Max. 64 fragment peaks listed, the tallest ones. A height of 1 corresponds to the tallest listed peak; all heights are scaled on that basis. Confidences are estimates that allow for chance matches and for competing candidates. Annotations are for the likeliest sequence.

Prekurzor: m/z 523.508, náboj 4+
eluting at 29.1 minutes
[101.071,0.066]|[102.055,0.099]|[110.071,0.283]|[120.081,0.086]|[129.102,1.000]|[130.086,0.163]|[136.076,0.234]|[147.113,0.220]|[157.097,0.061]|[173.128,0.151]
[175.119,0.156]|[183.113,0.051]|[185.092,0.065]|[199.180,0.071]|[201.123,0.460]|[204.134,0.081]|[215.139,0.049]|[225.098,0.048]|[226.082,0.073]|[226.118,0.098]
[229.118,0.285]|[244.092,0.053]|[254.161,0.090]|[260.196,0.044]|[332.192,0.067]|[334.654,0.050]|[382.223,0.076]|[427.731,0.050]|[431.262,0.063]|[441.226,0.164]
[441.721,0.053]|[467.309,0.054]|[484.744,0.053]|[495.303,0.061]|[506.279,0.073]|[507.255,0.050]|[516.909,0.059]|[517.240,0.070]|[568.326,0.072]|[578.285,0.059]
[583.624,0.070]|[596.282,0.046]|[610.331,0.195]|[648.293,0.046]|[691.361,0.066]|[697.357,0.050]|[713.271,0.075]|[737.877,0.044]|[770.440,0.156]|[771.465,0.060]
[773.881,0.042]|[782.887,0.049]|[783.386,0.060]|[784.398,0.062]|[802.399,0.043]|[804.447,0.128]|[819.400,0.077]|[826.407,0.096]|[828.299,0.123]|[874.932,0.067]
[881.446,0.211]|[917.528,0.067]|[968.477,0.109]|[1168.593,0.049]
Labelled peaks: 147.11: y1 +K, 204.13: y2 +G, 332.19: y3 +Q, 431.26: y4 +V, 568.33: y5 +H, 697.36: y6 +E, 784.40: y7 +S, 881.45: y8 +P, 441.23: y8^2+, 968.48: y9 +S, 484.74: y9^2+, 1168.59: y11 +SL, 782.89: y15^2+, 826.41: y16^2+ +S, 874.93: y17^2+ +P, 583.62: y17^3+, 229.12: b2 +VE, 129.10: y1-H2O, 130.09: y1-NH3, 773.88: y15-H2O^2+, 201.12: a2, 101.07: immonium Q, 102.06: immonium E, 110.07: immonium H, 783.39: y15^2+ 13C
Best candidate: VENPSTASHSLSPSEHVQGK - 99%
PTMs: none
Matched intensity: 56%
Bonds covered: 14 of 19
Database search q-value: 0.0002
Organism: Homo sapiens
Stretches of unproven order: V1-E2, T6-H9, S10-L11

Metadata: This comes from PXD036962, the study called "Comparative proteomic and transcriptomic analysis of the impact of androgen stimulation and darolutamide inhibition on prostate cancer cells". Source species: Homo sapiens. Experimental condition: strain: VCaP; material: prostate cancer cell line. Peptides were generated by digestion with trypsin. Fragmentation: HCD; instrument: Q Exactive Plus.